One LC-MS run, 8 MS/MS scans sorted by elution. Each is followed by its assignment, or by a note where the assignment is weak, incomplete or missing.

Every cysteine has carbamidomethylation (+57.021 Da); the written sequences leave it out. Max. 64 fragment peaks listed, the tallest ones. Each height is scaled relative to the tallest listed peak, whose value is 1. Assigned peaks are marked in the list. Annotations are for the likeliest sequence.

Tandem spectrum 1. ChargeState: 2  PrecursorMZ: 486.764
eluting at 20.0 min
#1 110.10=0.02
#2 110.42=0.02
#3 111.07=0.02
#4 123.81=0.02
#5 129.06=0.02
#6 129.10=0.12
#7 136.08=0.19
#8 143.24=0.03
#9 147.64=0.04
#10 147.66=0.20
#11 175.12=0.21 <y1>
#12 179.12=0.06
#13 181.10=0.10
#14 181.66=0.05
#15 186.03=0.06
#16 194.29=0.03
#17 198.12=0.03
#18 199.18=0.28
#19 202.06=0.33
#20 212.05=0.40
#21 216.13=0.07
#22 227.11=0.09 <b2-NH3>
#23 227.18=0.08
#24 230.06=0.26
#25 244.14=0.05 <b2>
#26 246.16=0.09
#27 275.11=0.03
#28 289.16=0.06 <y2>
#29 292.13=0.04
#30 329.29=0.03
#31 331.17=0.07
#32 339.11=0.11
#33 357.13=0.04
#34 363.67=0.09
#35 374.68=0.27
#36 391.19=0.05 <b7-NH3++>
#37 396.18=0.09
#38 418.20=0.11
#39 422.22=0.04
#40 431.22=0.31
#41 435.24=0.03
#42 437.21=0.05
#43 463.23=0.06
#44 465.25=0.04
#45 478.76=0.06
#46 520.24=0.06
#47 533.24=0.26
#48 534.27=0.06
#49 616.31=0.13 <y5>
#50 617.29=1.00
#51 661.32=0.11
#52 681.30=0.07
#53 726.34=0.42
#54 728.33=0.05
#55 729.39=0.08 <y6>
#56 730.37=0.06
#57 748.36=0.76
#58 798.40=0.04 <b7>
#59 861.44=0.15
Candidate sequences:
1. SRIEPTNR (weak, 60%)
2. anything else (weak, 40%)
Precursor neutral mass: 971.513 Da

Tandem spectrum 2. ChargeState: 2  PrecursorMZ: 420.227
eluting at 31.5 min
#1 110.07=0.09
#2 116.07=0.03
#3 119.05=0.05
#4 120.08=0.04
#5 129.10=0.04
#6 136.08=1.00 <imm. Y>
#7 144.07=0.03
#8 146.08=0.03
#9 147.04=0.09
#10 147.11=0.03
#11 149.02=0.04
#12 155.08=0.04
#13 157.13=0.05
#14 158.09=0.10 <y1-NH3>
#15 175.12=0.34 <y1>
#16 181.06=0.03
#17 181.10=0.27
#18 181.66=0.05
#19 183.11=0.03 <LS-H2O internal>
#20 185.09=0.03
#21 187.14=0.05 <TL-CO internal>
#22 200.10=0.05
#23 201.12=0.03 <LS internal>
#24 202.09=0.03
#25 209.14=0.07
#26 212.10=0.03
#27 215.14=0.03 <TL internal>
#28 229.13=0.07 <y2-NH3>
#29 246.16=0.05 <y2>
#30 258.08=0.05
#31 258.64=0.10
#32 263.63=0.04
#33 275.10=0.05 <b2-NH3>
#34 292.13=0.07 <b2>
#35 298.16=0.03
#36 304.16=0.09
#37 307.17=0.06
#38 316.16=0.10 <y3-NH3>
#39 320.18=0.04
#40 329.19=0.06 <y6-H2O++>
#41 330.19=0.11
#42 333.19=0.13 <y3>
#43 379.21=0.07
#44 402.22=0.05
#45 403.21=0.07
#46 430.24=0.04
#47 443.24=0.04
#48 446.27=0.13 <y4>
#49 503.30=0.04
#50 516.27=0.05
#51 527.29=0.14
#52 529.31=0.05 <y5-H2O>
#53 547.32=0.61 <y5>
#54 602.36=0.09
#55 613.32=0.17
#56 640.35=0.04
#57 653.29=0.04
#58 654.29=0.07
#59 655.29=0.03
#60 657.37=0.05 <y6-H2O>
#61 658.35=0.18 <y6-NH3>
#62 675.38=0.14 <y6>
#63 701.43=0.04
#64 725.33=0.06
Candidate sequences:
1. YQTLSAR selected as M+1 (strong, 90%)
Elemental formula: C36H59N11O12; Backbone bonds with an ion: 6 of 6; Precursor neutral mass: 838.439 Da (M+1 peak); Residues the ladder does not order: none

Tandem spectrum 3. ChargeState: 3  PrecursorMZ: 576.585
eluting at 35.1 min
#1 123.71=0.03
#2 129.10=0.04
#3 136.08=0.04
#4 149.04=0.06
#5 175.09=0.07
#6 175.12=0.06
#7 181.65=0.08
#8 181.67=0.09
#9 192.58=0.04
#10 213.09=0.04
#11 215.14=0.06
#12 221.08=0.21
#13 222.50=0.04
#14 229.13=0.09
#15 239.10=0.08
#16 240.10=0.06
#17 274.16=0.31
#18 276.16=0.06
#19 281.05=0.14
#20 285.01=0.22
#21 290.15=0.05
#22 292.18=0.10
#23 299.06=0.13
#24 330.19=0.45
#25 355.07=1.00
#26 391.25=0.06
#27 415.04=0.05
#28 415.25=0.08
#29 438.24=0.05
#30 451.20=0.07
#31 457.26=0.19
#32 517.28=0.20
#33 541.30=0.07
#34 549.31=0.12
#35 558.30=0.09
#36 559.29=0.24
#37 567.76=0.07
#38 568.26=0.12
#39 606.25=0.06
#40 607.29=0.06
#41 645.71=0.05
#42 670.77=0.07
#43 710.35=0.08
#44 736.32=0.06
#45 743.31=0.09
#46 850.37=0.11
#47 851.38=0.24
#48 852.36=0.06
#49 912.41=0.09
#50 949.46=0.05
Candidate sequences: unassigned
Precursor neutral mass: 1726.733 Da

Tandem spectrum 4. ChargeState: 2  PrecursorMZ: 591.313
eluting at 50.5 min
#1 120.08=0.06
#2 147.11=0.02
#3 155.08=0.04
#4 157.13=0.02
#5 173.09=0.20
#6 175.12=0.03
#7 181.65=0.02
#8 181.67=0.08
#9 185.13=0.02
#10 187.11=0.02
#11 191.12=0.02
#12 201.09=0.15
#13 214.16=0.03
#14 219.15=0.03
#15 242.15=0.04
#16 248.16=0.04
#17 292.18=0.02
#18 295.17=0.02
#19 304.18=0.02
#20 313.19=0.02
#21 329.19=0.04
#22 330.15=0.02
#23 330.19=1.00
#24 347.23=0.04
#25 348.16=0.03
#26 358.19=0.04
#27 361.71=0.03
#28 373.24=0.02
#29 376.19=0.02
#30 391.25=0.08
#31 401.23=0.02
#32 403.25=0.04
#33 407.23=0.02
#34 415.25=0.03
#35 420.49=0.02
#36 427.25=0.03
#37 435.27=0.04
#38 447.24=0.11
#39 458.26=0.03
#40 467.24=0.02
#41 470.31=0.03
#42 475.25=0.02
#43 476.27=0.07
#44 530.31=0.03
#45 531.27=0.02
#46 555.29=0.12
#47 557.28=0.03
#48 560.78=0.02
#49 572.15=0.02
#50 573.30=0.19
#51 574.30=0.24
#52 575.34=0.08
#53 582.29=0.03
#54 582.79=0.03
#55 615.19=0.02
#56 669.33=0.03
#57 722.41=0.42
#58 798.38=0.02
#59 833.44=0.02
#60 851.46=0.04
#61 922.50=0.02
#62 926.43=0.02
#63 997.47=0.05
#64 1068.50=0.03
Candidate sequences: not identified
Precursor neutral mass: 1180.611 Da

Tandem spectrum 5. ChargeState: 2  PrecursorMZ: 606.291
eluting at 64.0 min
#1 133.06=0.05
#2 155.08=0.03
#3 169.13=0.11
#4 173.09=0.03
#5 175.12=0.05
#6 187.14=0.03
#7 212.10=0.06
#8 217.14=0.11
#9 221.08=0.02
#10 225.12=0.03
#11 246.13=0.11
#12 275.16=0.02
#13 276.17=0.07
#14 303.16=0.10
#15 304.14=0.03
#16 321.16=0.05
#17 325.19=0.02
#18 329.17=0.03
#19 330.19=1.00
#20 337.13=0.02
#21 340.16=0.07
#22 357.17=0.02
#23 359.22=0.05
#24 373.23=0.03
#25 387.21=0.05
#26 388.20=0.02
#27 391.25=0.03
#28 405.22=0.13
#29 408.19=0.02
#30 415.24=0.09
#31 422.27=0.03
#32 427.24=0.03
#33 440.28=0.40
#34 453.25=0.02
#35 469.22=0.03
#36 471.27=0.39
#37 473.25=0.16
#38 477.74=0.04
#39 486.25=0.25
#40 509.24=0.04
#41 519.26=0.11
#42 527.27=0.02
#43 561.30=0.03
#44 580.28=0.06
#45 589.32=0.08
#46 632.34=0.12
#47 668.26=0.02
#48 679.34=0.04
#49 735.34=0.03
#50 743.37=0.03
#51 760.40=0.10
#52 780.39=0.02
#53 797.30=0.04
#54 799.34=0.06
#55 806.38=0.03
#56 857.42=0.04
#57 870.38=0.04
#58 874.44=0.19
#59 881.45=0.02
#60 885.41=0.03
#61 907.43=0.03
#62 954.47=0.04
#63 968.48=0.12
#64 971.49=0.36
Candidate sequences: none found
Precursor neutral mass: 1210.567 Da
Several fragments fit a peptide of similar m/z: IMSTTVATCTK (2+), giving y3 at 408.19, y4 at 509.24, y5 at 580.28, y6 at 679.34, y7 at 780.39

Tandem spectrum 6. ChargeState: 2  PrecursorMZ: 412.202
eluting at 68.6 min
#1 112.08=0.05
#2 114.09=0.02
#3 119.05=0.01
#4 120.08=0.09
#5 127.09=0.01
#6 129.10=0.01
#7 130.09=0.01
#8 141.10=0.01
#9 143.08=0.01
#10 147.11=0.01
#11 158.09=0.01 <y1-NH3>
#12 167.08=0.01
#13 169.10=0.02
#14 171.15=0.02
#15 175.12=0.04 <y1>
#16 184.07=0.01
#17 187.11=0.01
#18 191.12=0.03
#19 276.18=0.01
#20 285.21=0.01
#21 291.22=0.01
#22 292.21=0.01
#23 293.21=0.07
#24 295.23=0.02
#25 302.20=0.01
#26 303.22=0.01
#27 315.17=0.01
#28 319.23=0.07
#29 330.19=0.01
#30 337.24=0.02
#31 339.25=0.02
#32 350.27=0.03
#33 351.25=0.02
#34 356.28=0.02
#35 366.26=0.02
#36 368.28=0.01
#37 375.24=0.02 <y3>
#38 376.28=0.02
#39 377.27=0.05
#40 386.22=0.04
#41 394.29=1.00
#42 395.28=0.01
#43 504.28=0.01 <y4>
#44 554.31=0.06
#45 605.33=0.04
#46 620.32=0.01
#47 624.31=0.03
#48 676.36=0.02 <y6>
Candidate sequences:
1. M(+15.99)TAESIR (weak, 60%)
2. anything else (weak, 40%)
Precursor neutral mass: 822.389 Da

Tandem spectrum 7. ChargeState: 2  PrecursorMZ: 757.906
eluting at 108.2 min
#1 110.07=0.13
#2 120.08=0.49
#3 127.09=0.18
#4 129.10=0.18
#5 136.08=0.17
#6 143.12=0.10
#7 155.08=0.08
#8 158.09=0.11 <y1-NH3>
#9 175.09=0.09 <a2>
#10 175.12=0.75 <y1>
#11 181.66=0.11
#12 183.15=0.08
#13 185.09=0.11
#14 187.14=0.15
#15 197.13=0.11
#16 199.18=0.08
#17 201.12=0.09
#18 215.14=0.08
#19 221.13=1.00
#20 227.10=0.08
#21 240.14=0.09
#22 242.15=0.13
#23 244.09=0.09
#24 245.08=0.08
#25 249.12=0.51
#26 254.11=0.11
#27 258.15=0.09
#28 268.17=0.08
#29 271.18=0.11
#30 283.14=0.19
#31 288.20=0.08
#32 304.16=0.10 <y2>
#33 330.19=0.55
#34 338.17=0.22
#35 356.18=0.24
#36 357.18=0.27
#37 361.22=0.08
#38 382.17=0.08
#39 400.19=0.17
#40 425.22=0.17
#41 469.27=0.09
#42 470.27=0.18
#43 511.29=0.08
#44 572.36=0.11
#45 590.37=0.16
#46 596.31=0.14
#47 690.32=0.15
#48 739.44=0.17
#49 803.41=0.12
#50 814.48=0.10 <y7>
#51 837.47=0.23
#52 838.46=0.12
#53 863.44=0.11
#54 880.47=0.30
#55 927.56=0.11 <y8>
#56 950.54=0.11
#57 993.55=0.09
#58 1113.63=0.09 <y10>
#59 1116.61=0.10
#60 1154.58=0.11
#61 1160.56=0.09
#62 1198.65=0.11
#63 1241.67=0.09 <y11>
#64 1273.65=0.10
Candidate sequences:
1. AMAQDAINAVLIER (weak, 60%)
2. anything else (weak, 40%)
Precursor neutral mass: 1513.797 Da

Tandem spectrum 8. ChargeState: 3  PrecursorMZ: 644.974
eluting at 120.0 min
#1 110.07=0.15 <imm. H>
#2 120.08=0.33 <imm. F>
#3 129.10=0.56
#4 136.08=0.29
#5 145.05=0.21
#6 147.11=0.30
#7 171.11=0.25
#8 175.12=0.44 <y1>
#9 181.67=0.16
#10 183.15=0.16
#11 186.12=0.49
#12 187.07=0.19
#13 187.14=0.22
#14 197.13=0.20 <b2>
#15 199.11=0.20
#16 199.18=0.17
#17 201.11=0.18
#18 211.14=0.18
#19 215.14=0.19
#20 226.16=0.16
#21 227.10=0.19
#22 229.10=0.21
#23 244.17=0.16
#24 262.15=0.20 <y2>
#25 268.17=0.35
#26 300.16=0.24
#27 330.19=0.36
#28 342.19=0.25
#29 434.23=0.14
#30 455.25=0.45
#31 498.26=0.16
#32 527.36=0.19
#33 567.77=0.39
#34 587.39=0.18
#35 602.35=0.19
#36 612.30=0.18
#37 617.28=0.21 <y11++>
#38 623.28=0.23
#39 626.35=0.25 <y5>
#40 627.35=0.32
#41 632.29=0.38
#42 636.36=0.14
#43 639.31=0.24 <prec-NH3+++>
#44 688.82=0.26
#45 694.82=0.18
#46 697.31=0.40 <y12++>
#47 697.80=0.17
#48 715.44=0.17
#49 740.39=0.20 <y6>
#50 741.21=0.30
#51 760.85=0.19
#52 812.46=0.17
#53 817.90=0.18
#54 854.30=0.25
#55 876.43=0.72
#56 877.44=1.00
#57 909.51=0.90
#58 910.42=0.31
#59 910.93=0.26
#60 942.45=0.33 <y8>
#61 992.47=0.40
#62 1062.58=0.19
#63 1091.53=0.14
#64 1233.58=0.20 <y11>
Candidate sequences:
1. VPMLVCGSFSDNNLHSR (strong, 90%)
Elemental formula: C81H129N25O26S2; Backbone bonds with an ion: 8 of 16; Precursor neutral mass: 1931.900 Da; Residues the ladder does not order: V1-P2, M3-V5, G7-F9, S10-D11, N13-H15

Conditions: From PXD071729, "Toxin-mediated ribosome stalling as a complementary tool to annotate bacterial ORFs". Species of origin: Mycobacterium tuberculosis H37Rv. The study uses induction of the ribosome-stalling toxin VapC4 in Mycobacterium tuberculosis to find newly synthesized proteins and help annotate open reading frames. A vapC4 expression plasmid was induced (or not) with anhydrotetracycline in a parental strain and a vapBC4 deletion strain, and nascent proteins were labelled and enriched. Proteolysis was carried out with trypsin. Note that the instrument was Orbitrap Eclipse.